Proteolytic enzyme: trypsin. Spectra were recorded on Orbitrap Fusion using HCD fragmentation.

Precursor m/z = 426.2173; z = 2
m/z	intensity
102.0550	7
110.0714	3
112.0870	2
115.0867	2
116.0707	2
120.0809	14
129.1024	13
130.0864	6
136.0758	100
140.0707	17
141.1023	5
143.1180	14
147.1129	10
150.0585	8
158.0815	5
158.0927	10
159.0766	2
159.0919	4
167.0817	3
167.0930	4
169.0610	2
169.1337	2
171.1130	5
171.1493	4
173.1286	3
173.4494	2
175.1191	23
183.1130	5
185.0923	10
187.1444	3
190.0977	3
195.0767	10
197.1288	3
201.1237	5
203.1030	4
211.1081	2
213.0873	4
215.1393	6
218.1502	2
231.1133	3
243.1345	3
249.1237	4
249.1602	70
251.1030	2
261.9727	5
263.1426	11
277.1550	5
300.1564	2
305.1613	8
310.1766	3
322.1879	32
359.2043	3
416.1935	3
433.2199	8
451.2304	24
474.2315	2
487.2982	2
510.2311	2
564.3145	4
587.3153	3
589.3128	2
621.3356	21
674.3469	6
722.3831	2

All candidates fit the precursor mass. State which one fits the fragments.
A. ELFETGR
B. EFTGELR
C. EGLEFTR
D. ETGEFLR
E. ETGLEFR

It is E, ETGLEFR.

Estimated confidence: confident, 99%
Marked peaks:
a1: 102.0550
imm R-NH3: 112.0870
imm F: 120.0809
y1-NH3: 158.0927
y1: 175.1191
a2: 203.1030
b2-H2O: 213.0873
internal GLE: 300.1564
y2-NH3: 305.1613
y2: 322.1879
y3-H2O: 433.2199
y3: 451.2304
y4: 564.3145
y5: 621.3356
y6: 722.3831